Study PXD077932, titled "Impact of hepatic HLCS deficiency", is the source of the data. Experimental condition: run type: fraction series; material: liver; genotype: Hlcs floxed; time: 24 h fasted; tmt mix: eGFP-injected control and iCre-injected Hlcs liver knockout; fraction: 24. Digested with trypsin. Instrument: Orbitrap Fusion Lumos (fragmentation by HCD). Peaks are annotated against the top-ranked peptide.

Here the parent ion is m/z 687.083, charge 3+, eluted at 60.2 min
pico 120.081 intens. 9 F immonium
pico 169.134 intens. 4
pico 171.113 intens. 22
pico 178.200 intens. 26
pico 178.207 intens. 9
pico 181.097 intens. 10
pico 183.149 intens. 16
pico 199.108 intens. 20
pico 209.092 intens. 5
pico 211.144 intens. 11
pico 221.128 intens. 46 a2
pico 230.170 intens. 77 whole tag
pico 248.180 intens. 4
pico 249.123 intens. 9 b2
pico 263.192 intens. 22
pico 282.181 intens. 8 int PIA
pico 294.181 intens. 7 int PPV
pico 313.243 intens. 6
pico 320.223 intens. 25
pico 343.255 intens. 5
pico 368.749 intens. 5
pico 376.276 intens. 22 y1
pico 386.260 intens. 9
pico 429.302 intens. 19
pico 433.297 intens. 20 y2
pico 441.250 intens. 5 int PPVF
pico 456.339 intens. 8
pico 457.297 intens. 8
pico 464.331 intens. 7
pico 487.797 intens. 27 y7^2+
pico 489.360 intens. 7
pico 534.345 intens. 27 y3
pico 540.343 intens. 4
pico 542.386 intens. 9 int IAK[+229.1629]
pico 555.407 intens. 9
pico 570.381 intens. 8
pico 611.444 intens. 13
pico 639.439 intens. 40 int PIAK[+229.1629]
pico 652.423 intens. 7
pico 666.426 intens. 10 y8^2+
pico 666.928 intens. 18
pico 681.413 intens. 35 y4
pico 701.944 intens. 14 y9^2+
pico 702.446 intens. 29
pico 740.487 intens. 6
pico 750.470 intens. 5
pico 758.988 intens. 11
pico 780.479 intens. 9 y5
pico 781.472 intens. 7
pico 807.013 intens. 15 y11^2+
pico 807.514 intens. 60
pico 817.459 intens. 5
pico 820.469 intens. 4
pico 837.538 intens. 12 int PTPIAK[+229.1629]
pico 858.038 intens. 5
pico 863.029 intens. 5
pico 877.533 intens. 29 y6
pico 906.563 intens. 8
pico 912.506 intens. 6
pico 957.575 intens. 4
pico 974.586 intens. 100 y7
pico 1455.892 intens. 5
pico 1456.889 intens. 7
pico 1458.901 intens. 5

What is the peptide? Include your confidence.
TFPTPIAK[+229.1629]PPVFTGK[+229.1629] (99%)

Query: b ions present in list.
b2.

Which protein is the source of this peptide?
Lipoamide acyltransferase component of branched-chain alpha-keto acid dehydrogenase complex, mitochondrial (Dbt, P53395), residues 236 to 250.